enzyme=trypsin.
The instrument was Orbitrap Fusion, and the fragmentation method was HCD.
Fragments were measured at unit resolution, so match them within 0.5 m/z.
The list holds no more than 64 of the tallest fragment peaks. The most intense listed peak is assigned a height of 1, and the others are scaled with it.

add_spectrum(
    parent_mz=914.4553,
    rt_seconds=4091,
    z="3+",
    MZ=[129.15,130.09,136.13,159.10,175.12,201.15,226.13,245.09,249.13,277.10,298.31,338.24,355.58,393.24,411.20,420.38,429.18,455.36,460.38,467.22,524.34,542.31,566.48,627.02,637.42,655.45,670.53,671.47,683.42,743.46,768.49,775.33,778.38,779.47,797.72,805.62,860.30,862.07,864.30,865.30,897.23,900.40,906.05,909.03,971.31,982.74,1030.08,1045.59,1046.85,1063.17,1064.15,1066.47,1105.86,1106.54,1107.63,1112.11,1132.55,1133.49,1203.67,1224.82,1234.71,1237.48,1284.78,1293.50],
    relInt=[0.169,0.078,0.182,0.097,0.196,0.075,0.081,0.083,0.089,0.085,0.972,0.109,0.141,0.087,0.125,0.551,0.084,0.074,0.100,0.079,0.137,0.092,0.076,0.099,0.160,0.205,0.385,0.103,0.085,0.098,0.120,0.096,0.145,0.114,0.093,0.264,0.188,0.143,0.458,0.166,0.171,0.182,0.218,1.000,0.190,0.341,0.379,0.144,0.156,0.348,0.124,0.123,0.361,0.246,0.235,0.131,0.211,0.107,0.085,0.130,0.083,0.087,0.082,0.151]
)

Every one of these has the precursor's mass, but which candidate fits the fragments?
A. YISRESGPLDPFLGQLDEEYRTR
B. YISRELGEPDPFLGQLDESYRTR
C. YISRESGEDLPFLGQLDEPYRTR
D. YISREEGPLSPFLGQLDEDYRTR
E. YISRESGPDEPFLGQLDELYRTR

Answer: D, YISREEGPLSPFLGQLDEDYRTR.

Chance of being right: 0.99
Labelled peaks: y1+ = 175.12, y4++ = 298.31, y6++ = 420.38, y10++ = 627.02, y11++ = 683.42, y13++ = 805.62, y14+++ = 566.48, y17++ = 982.74, y17+++ = 655.45, y22+++ = 860.30, b2+ = 277.10, b6+ = 778.38, b8++ = 467.22, b9+ = 1045.59, b10+ = 1132.55, a2+ = 249.13, Imm-Y = 136.13, b10+ isotope = 1133.49